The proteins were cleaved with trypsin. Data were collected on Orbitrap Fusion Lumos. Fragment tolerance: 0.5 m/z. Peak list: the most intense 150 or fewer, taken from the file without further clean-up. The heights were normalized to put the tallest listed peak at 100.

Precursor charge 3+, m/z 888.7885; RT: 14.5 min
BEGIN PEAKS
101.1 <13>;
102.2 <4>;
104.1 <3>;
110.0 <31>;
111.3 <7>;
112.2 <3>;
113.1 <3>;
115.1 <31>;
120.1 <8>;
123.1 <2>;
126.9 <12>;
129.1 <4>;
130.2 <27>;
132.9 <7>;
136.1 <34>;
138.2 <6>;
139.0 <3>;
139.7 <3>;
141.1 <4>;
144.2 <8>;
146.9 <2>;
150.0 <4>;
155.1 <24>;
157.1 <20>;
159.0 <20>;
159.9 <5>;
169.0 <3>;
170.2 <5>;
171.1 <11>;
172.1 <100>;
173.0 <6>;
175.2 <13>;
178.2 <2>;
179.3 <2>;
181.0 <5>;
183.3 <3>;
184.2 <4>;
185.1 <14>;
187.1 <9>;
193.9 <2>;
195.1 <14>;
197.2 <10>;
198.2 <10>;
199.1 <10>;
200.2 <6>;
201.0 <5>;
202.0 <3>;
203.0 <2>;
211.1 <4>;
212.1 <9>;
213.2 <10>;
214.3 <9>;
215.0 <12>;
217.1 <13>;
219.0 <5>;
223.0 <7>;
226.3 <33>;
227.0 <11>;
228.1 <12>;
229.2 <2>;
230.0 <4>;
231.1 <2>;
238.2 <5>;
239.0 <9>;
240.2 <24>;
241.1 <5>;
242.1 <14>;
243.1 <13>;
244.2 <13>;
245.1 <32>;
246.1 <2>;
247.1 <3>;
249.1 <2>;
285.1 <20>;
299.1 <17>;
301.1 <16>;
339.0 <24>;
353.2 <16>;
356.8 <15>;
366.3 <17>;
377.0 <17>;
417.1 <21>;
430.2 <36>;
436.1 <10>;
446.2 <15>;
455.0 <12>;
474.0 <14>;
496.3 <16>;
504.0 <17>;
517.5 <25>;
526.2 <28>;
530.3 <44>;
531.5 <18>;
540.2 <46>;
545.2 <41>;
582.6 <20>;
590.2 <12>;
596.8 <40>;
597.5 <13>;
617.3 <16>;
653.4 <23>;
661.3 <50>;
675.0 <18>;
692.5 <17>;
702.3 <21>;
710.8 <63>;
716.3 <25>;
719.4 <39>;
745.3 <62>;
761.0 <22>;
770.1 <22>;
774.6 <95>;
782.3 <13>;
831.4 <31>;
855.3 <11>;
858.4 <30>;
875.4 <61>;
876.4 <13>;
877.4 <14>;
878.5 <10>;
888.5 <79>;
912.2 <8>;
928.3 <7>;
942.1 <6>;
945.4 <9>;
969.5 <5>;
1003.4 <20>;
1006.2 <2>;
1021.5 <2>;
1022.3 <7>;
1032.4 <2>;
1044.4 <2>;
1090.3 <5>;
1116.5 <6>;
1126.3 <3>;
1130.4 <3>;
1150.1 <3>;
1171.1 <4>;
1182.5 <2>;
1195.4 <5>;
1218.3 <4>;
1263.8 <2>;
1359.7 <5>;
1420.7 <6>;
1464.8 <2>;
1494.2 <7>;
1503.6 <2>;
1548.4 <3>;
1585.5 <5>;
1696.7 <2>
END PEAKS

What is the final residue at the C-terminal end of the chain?
Arginine, i.e. R.

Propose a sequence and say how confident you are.
GNLEEENRHLLDQIQTLMLQNR
ID confidence: very high
Alternative assignments: -

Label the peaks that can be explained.
104.1 [imm(M)], 110.0 [imm(H)], 144.2 [a(2)], 155.1 [b(2)-NH3], 157.1 [y(1)-H2O], 172.1 [b(2)], 175.2 [y(1)], 285.1 [b(3)], 417.1 [y(3)], 436.1 [b(11)^3], 526.2 [b(5)-NH3], 530.3 [y(4)], 531.5 [y(4) iso1], 540.2 [b(9)^2], 596.8 [b(10)^2], 653.4 [b(11)^2], 661.3 [y(5)], 710.8 [b(12)^2], 774.6 [y(6) or b(13)^2], 831.4 [b(14)^2], 875.4 [y(7)], 876.4 [y(7) iso1], 1003.4 [y(8)], 1116.5 [y(9)], 1126.3 [y(18)^2], 1359.7 [y(11)], 1420.7 [b(12)]

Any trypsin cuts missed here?
1, after R8.

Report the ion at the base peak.
Assignment for m/z 172.1: b(2), i.e. the first 2 residues (GN), charge 1+.

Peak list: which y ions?
y1, y3, y4, y5, y7, y8, y9, y11 and y18.